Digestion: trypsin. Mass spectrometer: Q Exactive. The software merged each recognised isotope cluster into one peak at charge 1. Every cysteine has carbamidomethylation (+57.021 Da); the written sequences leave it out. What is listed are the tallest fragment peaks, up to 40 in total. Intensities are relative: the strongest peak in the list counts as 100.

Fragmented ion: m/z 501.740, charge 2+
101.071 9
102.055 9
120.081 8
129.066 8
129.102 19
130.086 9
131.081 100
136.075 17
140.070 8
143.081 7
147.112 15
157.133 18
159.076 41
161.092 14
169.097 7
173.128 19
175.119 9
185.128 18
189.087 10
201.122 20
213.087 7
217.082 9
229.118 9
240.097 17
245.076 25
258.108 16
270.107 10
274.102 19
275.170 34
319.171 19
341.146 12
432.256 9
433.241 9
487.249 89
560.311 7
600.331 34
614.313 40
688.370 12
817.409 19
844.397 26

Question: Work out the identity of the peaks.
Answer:
| m/z | ion |
|---|---|
| 147.112 | y(1) |
| 275.170 | y(3) |
| 487.249 | y(5) |
| 600.331 | y(6) |
| 844.397 | y(8) |
| 159.076 | b(2) |
| 274.102 | b(3) |
| 129.102 | y(1)-H2O |
| 130.086 | y(1)-NH3 |
| 201.122 | y(2)-NH3 |
| 131.081 | a(2) |
| 101.071 | int. GA-CO |
| 129.066 | int. GA |
| 213.087 | int. PD |
| 217.082 | int. DE-CO |
| 245.076 | int. DE |
| 270.107 | int. PDG |
| 341.146 | int. PDGA |
| 102.055 | imm E |

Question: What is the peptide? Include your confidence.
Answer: SADEIPDGAK
Confidence: confident, 99%

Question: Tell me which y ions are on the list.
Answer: y1, y3, y5, y6 and y8.